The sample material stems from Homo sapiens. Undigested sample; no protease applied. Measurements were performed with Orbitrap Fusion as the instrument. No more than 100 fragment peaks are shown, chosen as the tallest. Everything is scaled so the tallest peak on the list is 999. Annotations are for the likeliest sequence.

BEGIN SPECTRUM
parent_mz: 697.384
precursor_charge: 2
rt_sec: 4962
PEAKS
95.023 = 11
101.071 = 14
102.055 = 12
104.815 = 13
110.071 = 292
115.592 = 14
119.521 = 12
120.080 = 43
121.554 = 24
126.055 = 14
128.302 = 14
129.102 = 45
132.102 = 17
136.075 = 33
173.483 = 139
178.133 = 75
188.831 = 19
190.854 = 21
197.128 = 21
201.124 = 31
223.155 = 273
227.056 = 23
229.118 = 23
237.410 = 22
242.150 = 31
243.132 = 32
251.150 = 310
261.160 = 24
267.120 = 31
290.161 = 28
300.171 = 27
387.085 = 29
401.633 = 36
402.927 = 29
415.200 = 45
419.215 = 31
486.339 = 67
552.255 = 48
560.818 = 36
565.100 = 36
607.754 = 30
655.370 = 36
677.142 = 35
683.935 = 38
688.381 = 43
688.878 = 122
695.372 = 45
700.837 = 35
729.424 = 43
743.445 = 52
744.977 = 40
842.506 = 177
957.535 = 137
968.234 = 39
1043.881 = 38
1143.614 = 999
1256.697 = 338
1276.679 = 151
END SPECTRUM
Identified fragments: 486.339 (y4), 729.424 (y6), 842.506 (y7), 957.535 (y8), 1143.614 (y9), 1256.697 (y10), 251.150 (b2), 552.255 (b4), 1276.679 (b10), 419.215 (b3-H2O), 223.155 (a2), 688.381 (parent-H2O²⁺), 201.124 (internal-DL-CO), 229.118 (internal-DL), 242.150 (internal-LQ), 300.171 (internal-LW), 415.200 (internal-LWD), 101.071 (imm(Q)), 110.071 (imm(H))
Potential peptides: {"HLWDLQDRVLV": 0.99}
Chemical formula: C64H100N18O17
Bond coverage: 7 of 10
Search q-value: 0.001
Protein: WD repeat-containing protein 26 (WDR26, Q9H7D7)
Residues: 551-561
Organism: Homo sapiens
Order taken from the database: Q6-D7, R8-L10